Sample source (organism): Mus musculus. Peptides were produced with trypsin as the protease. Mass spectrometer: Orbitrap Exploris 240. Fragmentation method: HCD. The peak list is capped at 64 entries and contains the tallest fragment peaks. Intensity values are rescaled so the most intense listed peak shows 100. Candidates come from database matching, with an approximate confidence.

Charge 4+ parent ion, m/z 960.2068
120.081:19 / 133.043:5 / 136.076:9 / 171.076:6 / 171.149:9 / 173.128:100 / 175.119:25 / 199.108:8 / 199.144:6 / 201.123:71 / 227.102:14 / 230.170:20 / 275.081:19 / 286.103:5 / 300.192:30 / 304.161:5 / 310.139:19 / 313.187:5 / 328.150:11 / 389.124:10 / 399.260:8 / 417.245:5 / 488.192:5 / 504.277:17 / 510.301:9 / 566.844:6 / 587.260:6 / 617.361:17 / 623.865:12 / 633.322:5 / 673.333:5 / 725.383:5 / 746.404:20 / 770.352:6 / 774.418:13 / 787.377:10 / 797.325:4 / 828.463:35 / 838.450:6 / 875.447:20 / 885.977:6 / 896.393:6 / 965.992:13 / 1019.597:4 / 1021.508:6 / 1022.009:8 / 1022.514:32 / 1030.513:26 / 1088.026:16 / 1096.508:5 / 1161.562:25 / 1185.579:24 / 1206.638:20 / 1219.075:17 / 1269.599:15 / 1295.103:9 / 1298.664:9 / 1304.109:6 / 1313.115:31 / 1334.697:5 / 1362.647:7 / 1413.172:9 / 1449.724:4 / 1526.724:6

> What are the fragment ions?
y1 +R at 175.119; y2 +E at 304.161; y3 +L at 417.245; y4 +S at 504.277; y5 +L at 617.361; y6 +E at 746.404; y7 +E at 875.447; y8 +F at 1022.514; y9 +Y at 1185.579; y10 +L at 1298.664; y11 2+ +K(tmt) at 828.463; y12 2+ +D at 885.977; y13 2+ +C(cam) at 965.992; y14 2+ +E at 1030.513; y15 2+ +D at 1088.026; y16 2+ +F at 1161.562; y17 2+ +D at 1219.075; y18 2+ +T at 1269.599; y19 2+ +S at 1313.115; y20 2+ +V at 1362.647; y21 2+ +T at 1413.172; b2 +TV at 201.123; b3 +V at 300.192; b4 +V at 399.260; b6 +NC(cam) at 673.333; b7 +N at 787.377; y14-H2O 2+ at 1021.508; y14-NH3 2+ at 1022.009; y19-H2O 2+ at 1304.109; b7-NH3 at 770.352; b10-H2O at 1096.508; a2 at 173.128; internal-VV-CO at 171.149; internal-PE-CO at 199.108; internal-VV at 199.144; internal-PE at 227.102; internal-NC(cam) at 275.081; internal-PET-H2O at 310.139; internal-VVN at 313.187; internal-PET at 328.150; internal-NC(cam)N at 389.124; internal-VNC(cam)N at 488.192; internal-C(cam)DK(tmt) at 633.322; imm. F at 120.081; imm. C(cam) at 133.043; imm. Y at 136.076; tag ion at 230.170

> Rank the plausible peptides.
TVVVNC(cam)NPETVSTDFDEC(cam)DK(tmt)LYFEELSLER
Estimated confidence: 99%

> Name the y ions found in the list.
y1, y2, y3, y4, y5, y6, y7, y8, y9, y10, y11, y12, y13, y14, y15, y16, y17, y18, y19, y20 and y21.

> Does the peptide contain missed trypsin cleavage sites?
1, after K20.

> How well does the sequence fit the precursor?
Computed m/z 960.2064, giving +0.4 ppm error.

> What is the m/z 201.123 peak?
Peak at m/z 201.123, assigned b2: the first 2 residues (TV), charge 1+.